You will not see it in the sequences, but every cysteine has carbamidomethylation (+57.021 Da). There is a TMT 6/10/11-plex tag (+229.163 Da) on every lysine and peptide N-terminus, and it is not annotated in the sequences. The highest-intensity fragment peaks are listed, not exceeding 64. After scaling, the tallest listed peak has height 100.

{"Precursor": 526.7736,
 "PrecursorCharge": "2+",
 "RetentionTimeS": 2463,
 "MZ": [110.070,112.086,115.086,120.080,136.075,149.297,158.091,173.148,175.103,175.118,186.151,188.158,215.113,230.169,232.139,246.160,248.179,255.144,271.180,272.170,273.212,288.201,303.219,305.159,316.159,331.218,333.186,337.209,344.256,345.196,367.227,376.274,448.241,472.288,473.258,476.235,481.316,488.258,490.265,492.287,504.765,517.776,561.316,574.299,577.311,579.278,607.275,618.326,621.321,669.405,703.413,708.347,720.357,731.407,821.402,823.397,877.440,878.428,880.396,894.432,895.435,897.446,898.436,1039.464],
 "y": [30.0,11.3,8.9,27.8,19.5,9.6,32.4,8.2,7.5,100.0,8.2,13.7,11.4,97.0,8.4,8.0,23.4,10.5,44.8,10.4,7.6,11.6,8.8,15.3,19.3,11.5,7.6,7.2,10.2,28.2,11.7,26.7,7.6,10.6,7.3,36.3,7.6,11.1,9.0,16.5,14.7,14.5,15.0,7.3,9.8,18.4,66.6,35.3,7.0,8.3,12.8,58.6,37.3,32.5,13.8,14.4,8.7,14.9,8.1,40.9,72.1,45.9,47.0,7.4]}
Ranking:
1. DMMLTGR | 99%
Mods: only the fixed ones; Chemical formula: C40[13C]4H78N11[15N]O13S2; Intensity explained: 42%; Bond coverage: 6 of 6; Specificity: one end was not made by the enzyme; Residues whose order the peaks leave open: none
Marked peaks:
imm(R-NH3) 112.086
y1-NH3 158.091
y1 175.118
y2-NH3 215.113
intact tag 230.169
y2 232.139
y3-NH3 316.159
y3 333.186
b1 345.196
a2 448.241
b2 476.235
y5 577.311
a3 579.278
b3 607.275
y6 708.347
b4 720.357
b5 821.402
b6 878.428

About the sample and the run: The study covers Homo sapiens and Mus musculus. Recorded for this sample: method: TMT isobaric labelling, high pH reversed-phase fractionation, nanoLC-MS/MS DDA; fraction: fraction 10. Digest: trypsin. The fragmentation method was HCD.